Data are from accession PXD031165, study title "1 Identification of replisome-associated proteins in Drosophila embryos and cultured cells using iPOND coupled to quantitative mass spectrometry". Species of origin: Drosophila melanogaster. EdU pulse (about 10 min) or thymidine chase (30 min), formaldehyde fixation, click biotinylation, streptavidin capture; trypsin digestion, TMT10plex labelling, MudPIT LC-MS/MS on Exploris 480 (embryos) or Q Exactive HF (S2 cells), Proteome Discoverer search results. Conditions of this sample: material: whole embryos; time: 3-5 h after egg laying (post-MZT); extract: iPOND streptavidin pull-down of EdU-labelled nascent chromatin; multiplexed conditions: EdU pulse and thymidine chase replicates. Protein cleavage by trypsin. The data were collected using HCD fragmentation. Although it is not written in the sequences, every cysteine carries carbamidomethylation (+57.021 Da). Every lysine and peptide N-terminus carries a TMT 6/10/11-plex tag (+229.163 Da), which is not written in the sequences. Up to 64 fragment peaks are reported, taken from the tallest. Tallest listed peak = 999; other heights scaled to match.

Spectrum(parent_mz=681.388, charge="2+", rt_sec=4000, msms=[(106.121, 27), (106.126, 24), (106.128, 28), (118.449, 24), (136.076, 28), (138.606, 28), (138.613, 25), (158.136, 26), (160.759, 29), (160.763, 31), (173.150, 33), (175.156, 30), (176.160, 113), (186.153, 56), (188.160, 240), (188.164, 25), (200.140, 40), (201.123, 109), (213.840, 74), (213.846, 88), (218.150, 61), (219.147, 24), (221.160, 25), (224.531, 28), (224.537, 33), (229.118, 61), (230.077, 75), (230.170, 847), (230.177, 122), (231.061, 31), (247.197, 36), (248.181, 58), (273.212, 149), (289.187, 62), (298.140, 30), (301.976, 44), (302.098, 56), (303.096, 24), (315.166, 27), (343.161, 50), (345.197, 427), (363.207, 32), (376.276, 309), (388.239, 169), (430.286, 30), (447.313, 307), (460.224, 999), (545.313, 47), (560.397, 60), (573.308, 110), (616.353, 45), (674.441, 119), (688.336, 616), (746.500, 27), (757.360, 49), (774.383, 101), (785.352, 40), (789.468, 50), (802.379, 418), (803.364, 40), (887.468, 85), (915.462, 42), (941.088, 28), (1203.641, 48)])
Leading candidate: DDIDNIAK
Assignment confidence: firm
Next best: none found
Calculated monoisotopic mass: 1360.7604 Da
Bonds covered: 7 of 7
Source protein: Chromatin-remodeling complex ATPase chain Iswi (Iswi, Q24368)
Organism: Drosophila melanogaster
Precursor neutral mass: 1360.761 Da
Residues whose order the peaks leave open: none
Fragment annotation: 460.224 [b2]; 230.170 [cleaved tag]; 688.336 [b4]; 345.197 [b1]; 802.379 [b5]; 376.276 [y1]; 447.313 [y2]; 674.441 [y4]; 573.308 [b3]; 201.123 [int(DI-CO)]; 774.383 [a5]; 887.468 [a6]; 230.077 [int(DN)]; 229.118 [int(DI)]; 560.397 [y3]; 789.468 [y5]; 343.161 [int(IDN)]; 545.313 [a3]; 915.462 [b6]; 785.352 [b5-NH3]; 430.286 [y2-NH3]